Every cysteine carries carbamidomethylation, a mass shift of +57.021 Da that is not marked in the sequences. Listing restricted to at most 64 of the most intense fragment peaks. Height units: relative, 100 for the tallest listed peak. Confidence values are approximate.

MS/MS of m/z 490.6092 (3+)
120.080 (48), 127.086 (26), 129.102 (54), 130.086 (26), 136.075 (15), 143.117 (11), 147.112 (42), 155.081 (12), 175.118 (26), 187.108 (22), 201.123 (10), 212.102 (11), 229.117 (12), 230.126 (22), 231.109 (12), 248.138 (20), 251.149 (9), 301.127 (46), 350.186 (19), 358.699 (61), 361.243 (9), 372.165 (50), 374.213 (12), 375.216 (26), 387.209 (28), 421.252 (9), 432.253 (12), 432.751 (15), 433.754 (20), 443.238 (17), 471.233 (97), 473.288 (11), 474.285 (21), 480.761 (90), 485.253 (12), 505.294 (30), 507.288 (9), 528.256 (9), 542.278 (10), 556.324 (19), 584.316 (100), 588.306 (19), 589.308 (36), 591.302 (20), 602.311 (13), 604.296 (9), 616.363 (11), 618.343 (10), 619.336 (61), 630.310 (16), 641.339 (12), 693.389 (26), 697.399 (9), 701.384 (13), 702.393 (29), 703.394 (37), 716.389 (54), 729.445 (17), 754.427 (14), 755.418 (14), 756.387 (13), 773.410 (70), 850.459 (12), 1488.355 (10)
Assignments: 147.112 = y1 +K, 361.243 = y3 +TI, 505.294 = y5 +GS, 619.336 = y6 +N, 716.389 = y7 +P, 358.699 = y7++, 773.410 = y8 +G, 387.209 = y8++, 301.127 = b2 +YH, 372.165 = b3 +A, 471.233 = b4 +V, 584.316 = b5 +I, 697.399 = b6 +I, 754.427 = b7 +G, 129.102 = y1-H2O, 130.086 = y1-NH3, 602.311 = y6-NH3, 350.186 = y7-NH3++, 756.387 = y8-NH3, 443.238 = a4, 556.324 = a5, 127.086 = int GP-CO, 155.081 = int GP, 212.102 = int PN, 421.252 = int HAVI, 136.075 = imm(Y)
Peptide matches: {"YHAVIIGPNGSTIK": 0.99}
Molecular formula: C67H108N18O19 | Calculated monoisotopic mass: 1468.8038 Da | Mass error: +1.3 ppm | Intensity explained: 55% | Stretches of unproven order: Y1-H2, G10-S11, T12-I13

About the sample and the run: The sample is from Caenorhabditis elegans. The sample: material: embryos; treatment: heat stress (26 °C); extract: GFP-Trap immunoprecipitation. The digestion used trypsin. Mass spectrometer Orbitrap Exploris 480, fragmentation HCD.